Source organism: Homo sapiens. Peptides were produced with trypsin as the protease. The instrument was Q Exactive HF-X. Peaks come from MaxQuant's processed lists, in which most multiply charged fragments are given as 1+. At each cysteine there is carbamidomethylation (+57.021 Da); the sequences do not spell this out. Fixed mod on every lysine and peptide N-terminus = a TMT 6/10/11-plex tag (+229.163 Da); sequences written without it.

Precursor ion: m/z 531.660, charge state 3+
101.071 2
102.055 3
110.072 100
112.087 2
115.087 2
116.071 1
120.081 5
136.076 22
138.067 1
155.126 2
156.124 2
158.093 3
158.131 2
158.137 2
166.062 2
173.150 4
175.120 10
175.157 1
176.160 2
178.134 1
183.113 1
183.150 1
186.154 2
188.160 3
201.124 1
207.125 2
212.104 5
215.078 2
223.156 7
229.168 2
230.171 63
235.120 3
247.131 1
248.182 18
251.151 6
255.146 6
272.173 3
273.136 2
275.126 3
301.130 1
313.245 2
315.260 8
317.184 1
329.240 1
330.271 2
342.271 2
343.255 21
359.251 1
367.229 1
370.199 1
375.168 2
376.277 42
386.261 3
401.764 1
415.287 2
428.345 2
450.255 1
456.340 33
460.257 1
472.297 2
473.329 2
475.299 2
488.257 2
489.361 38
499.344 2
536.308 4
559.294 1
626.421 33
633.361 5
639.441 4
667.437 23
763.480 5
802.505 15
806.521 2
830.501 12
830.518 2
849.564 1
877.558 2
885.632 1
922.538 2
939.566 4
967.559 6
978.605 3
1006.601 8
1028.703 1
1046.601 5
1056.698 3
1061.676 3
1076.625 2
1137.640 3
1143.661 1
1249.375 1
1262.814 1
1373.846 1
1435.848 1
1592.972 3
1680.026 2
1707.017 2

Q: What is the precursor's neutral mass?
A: M = (m/z − 1.00728) × 3 = 1591.958 Da.

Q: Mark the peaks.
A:
* 110.072 = H immonium
* 230.171 = cleaved tag
* 376.277 = y1
* 489.361 = y2
* 456.340 = b2
* 626.421 = y3
* 667.437 = b4
* 136.076 = Y immonium
* 343.255 = b1
* 802.505 = a5
* 830.501 = b5
* 315.260 = a1
* 223.156 = internal HL-CO
* 967.559 = b6
* 251.151 = internal HL
* 212.104 = internal PN
* 763.480 = y4
* 939.566 = a6
* 639.441 = a4
* 1137.640 = y7
* 275.126 = internal HH
* 1592.972 = parent
* 428.345 = a2
* 375.168 = internal PNY
* 273.136 = internal YH-CO
* 247.131 = internal HH-CO
* 301.130 = internal YH
* 359.251 = y1-NH3

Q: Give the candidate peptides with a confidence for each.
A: ILPNYHHLK [99%]

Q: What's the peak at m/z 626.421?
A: The signal at m/z 626.421 is annotated y3: the last 3 residues (HLK), charge 1+.